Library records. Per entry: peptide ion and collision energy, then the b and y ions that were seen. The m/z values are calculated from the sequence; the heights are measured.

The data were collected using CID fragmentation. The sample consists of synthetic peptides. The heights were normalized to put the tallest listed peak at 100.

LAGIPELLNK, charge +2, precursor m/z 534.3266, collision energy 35
* (185.128) 4 b2
* (242.150) 12 b3
* (261.156) 1 y2
* (355.234) 31 b4
* (357.213) 2 y6²⁺
* (374.240) 1 y3
* (413.755) 1 y7²⁺
* (442.266) 1 y8²⁺
* (452.287) 1 b5
* (477.785) 1 y9²⁺
* (487.324) 1 y4
* (581.329) 1 b6
* (616.366) 1 y5
* (694.413) 1 b7
* (713.419) 100 y6
* (807.497) 1 b8
* (826.503) 1 y7
* (883.525) 13 y8
* (921.540) 1 b9
* (954.562) 1 y9

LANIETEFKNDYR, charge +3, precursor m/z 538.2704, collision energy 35
* (175.119) 1 y1
* (185.128) 5 b2
* (227.108) 1 y3²⁺
* (284.130) 1 y4²⁺
* (299.171) 3 b3
* (338.182) 17 y2
* (348.177) 1 y5²⁺
* (412.255) 2 b4
* (421.711) 3 y6²⁺
* (453.209) 1 y3
* (486.233) 1 y7²⁺
* (523.779) 1 b9²⁺
* (536.757) 1 y8²⁺
* (541.298) 1 b5
* (567.252) 1 y4
* (601.278) 19 y9²⁺
* (638.314) 17 b11²⁺
* (642.346) 1 b6
* (657.820) 13 y10²⁺
* (695.347) 1 y5
* (714.841) 100 y11²⁺
* (719.846) 1 b12²⁺
* (750.360) 24 y12²⁺
* (771.388) 1 b7
* (842.416) 1 y6
* (918.457) 1 b8
* (971.458) 1 y7
* (1046.552) 1 b9
* (1072.506) 1 y8

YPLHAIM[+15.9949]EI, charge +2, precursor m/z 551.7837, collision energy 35
* (256.137) 1 b4²⁺
* (261.123) 9 b2
* (261.145) 9 y2
* (348.197) 1 b6²⁺
* (365.184) 1 y6²⁺
* (374.207) 3 b3
* (408.180) 27 y3
* (421.715) 14 b7²⁺
* (421.726) 14 y7²⁺
* (470.252) 8 y8²⁺
* (486.236) 100 b8²⁺
* (511.266) 15 b4
* (521.264) 8 y4
* (582.303) 7 b5
* (592.301) 3 y5
* (695.388) 34 b6
* (729.360) 6 y6
* (842.423) 50 b7
* (842.444) 50 y7
* (939.497) 3 y8
* (971.466) 23 b8

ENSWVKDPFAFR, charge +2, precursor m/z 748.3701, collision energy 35
* (244.093) 1 b2
* (322.187) 1 y2
* (331.125) 1 b3
* (372.687) 1 b6²⁺
* (393.224) 1 y3
* (430.201) 1 b7²⁺
* (440.737) 1 y7²⁺
* (490.272) 1 y8²⁺
* (517.204) 1 b4
* (540.293) 1 y4
* (552.261) 1 b9²⁺
* (583.311) 3 y9²⁺
* (587.780) 1 b10²⁺
* (616.273) 4 b5
* (626.827) 5 y10²⁺
* (637.346) 100 y5
* (661.314) 1 b11²⁺
* (683.849) 8 y11²⁺
* (752.373) 2 y6
* (859.394) 35 b7
* (880.468) 18 y7
* (979.536) 12 y8
* (1103.516) 1 b9
* (1165.615) 2 y9
* (1174.553) 1 b10
* (1252.647) 1 y10
* (1321.621) 1 b11
* (1366.690) 1 y11

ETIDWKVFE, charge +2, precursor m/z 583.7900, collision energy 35
* (231.098) 3 b2
* (295.129) 37 y2
* (344.182) 1 b3
* (354.689) 1 y5²⁺
* (387.195) 1 b6²⁺
* (394.197) 5 y3
* (412.203) 1 y6²⁺
* (459.209) 4 b4
* (468.745) 13 y7²⁺
* (510.263) 6 b8²⁺
* (519.269) 8 y8²⁺
* (522.292) 100 y4
* (645.288) 4 b5
* (708.372) 27 y5
* (773.383) 2 b6
* (823.398) 36 y6
* (872.451) 11 b7
* (936.483) 16 y7
* (1019.520) 11 b8
* (1037.530) 1 y8

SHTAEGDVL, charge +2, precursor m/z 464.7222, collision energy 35
* (132.102) 3 y1
* (199.095) 1 b4²⁺
* (225.098) 1 b2
* (231.170) 7 y2
* (326.146) 1 b3
* (346.197) 1 y3
* (349.641) 2 b7²⁺
* (397.183) 2 b4
* (399.175) 98 b8²⁺
* (403.219) 3 y4
* (421.206) 1 y8²⁺
* (526.226) 6 b5
* (532.261) 2 y5
* (583.247) 1 b6
* (603.298) 1 y6
* (698.274) 25 b7
* (704.346) 1 y7
* (797.342) 100 b8

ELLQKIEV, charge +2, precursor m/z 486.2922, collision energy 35
* (243.134) 61 b2
* (247.129) 55 y2
* (306.689) 8 b5²⁺
* (308.687) 5 y5²⁺
* (356.218) 22 b3
* (360.213) 22 y3
* (363.231) 2 b6²⁺
* (365.229) 81 y6²⁺
* (421.771) 4 y7²⁺
* (427.753) 86 b7²⁺
* (484.277) 1 b4
* (488.308) 5 y4
* (612.372) 14 b5
* (616.366) 100 y5
* (725.456) 52 b6
* (729.451) 80 y6
* (842.535) 1 y7
* (854.498) 74 b7

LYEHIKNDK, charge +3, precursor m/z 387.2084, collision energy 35
* (147.113) 3 y1
* (252.642) 1 y4²⁺
* (262.140) 1 y2
* (272.132) 11 b4²⁺
* (277.155) 9 b2
* (309.184) 12 y5²⁺
* (328.674) 1 b5²⁺
* (376.183) 7 y3
* (377.714) 23 y6²⁺
* (392.721) 1 b6²⁺
* (406.197) 2 b3
* (442.235) 46 y7²⁺
* (449.743) 2 b7²⁺
* (504.278) 3 y4
* (507.256) 14 b8²⁺
* (523.767) 100 y8²⁺
* (543.256) 3 b4
* (617.362) 2 y5
* (656.340) 1 b5
* (754.421) 1 y6
* (784.435) 1 b6
* (883.463) 1 y7

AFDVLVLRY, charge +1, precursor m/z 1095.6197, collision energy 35
* (334.140) 2 b3
* (338.182) 1 y2
* (433.208) 3 b4
* (451.266) 2 y3
* (546.292) 6 b5
* (550.335) 1 y4
* (645.361) 6 b6
* (663.419) 2 y5
* (758.445) 2 b7
* (762.487) 100 y6
* (877.514) 5 y7
* (914.546) 14 b8
* (1024.583) 1 y8

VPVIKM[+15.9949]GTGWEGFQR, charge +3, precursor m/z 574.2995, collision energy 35
* (175.119) 2 y1
* (197.128) 9 b2
* (225.627) 1 y3²⁺
* (254.137) 1 y4²⁺
* (269.192) 1 b5²⁺
* (296.197) 5 b3
* (303.178) 3 y2
* (318.659) 1 y5²⁺
* (342.709) 1 b6²⁺
* (371.220) 1 b7²⁺
* (409.281) 5 b4
* (411.698) 3 y6²⁺
* (450.246) 5 y3
* (450.255) 5 b9²⁺
* (490.733) 2 y8²⁺
* (507.267) 89 y4
* (519.244) 2 y9²⁺
* (537.376) 3 b5
* (543.294) 12 b10²⁺
* (592.761) 2 y10²⁺
* (607.816) 15 b11²⁺
* (636.310) 24 y5
* (636.326) 24 b12²⁺
* (656.809) 26 y11²⁺
* (684.411) 1 b6
* (709.860) 1 b13²⁺
* (713.351) 52 y12²⁺
* (741.433) 1 b7
* (762.885) 100 y13²⁺
* (773.890) 2 b14²⁺
* (811.411) 50 y14²⁺
* (822.389) 4 y6
* (842.480) 2 b8
* (879.411) 7 y7
* (899.502) 2 b9
* (980.458) 1 y8
* (1037.480) 1 y9
* (1085.581) 1 b10
* (1184.515) 1 y10
* (1271.645) 1 b12
* (1312.610) 1 y11

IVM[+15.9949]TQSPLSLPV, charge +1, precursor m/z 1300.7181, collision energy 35
* (360.195) 1 b3
* (415.255) 1 y4
* (461.243) 1 b4
* (528.339) 1 y5
* (589.301) 1 b5
* (625.392) 5 y6
* (676.333) 3 b6
* (712.424) 2 y7
* (773.386) 1 b7
* (840.483) 5 y8
* (886.470) 5 b8
* (941.530) 1 y9
* (973.502) 7 b9
* (1086.586) 100 b10
* (1088.566) 2 y10
* (1183.639) 1 b11
* (1187.634) 1 y11